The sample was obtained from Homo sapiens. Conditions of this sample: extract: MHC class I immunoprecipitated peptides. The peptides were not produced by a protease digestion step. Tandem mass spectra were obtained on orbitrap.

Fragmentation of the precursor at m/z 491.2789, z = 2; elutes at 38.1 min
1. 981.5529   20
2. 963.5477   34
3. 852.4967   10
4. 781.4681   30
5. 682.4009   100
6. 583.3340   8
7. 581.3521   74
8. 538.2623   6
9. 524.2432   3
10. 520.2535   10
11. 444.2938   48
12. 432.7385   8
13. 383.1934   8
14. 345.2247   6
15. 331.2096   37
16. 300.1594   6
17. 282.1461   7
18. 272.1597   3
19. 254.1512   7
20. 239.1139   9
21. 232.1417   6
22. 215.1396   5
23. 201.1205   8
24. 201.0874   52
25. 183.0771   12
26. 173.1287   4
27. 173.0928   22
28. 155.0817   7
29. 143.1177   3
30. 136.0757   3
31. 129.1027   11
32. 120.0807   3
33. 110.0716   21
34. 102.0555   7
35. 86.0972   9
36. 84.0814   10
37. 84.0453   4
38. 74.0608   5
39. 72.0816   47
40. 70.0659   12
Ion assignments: 682.4009 is y6, 581.3521 is y5, 201.0874 is b2, 444.2938 is y4, 72.0816 is imm. V, 331.2096 is y3, 781.4681 is y7, 173.0928 is a2, 110.0716 is imm. H, 981.5529 is p, 183.0771 is b2-H2O, 520.2535 is b5-H2O, 239.1139 is internal TH, 86.0972 is imm. L/I, 432.7385 is b8++, 383.1934 is b4-H2O, 102.0555 is a1, 282.1461 is b3-H2O, 300.1594 is b3, 538.2623 is b5, 74.0608 is imm. T, 84.0453 is imm. E-H2O, 272.1597 is a3
Interpretation: EAVTHIGRV - 99%
PTMs: none; Precursor error: +3.0 ppm; Intensity explained: 79%; Cleavages seen: 6 of 8; From protein: Eukaryotic translation initiation factor 4E (EIF4E, P06730); Location: 174-182; Species: Homo sapiens